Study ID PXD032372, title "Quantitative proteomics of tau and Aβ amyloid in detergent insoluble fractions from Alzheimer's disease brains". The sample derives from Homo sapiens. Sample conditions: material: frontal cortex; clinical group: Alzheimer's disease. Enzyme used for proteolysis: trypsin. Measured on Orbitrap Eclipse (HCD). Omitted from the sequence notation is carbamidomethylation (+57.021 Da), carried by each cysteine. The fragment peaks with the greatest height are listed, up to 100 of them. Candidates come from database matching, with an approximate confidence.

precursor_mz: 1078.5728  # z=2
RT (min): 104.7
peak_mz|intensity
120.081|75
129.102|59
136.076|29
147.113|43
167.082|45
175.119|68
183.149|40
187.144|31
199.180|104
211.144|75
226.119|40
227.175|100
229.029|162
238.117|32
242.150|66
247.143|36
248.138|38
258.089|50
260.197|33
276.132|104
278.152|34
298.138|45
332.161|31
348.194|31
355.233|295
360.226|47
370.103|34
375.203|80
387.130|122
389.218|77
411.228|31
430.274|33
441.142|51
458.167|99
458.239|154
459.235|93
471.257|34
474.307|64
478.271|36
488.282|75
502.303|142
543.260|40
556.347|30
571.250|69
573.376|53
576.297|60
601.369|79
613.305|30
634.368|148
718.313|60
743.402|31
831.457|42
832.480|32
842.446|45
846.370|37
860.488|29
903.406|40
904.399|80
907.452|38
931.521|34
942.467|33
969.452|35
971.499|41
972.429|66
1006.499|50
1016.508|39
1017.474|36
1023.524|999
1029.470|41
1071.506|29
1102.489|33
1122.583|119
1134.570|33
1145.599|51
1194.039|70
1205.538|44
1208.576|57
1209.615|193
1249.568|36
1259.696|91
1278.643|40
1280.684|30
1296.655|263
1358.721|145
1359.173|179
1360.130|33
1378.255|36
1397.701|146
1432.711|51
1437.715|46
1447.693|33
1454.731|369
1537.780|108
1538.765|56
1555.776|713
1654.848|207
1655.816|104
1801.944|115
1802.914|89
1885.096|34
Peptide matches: {"LLQFVTGTSSVPYEGFAALR": "confident, 99%"}
Mods: none
Elemental formula: C100H154N24O29
Error: -0.1 ppm
Protein match: E3 ubiquitin-protein ligase HECW1 (HECW1, Q76N89)
Position in protein: 1530-1549
Protein's organism: Homo sapiens
Neutral mass: 2155.131 Da
Order not shown by the fragments: P12-E14, G15-F16, A17-L19
Fragment annotation:
120.081	Imm-F
136.076	Imm-Y
175.119	y1
199.180	a2
227.175	b2
242.150	internal-LQ
247.143	internal-FV
248.138	internal-QF-CO
276.132	internal-QF
348.194	internal-FVT
355.233	b3
375.203	internal-QFV
389.218	internal-LQF
430.274	y4
474.307	a4
502.303	b4
573.376	a5
601.369	b5
634.368	y6
860.488	b8
1006.499	y9-NH3
1023.524	y9
1122.583	y10
1209.615	y11
1278.643	y12-H2O
1296.655	y12
1397.701	y13
1437.715	y14-NH3
1454.731	y14
1537.780	y15-H2O
1538.765	y15-NH3
1555.776	y15
1654.848	y16